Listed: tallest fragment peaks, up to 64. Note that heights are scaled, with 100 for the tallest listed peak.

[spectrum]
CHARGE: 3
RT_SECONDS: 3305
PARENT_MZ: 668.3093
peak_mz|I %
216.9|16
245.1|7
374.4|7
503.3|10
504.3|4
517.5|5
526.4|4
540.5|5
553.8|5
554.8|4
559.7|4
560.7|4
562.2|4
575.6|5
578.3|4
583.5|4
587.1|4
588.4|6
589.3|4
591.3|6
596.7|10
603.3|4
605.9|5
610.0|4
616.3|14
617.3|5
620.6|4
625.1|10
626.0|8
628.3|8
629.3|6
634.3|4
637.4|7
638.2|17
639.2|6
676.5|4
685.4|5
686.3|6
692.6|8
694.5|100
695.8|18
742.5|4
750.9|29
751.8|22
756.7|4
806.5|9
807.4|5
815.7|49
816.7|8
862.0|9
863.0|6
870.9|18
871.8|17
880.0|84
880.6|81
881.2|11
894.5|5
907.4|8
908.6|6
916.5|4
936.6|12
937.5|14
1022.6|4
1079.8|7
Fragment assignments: 591.3 [y5+]; 894.5 [y8+]; 1022.6 [y9+]; 1079.8 [y10+]; 540.5 [y10++]; 637.4 [y12++]; 694.5 [y14++]; 750.9 [y15++]; 815.7 [y16++]; 936.6 [y18++]; 245.1 [b2+]; 374.4 [b3+]; 503.3 [b4+]; 616.3 [b5+]; 605.9 [b12++]; 806.5 [y16-H2O++]; 596.7 [b12-H2O++]; 504.3 [b4+ 13C]; 617.3 [b5+ 13C]
Interpretation: MIEEIGGGHGQTTTEESAR (0.99)
Elemental formula: C80H131N25O33S
Calculated mass: 2001.9062 Da
Mass error: -0.1 ppm
Share of listed intensity explained: 38%
Bonds covered: 11 of 18

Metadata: Species in the dataset: Triticum aestivum and [Pennisetum] glaucum subsp. monodii. Recorded for this sample: extract: total protein, SDS-PAGE pre-fractionated, in-gel tryptic digest. Digestion: trypsin. Setup: LTQ Orbitrap Elite, CID. Fragments were measured at unit resolution, so match them within 0.5 m/z.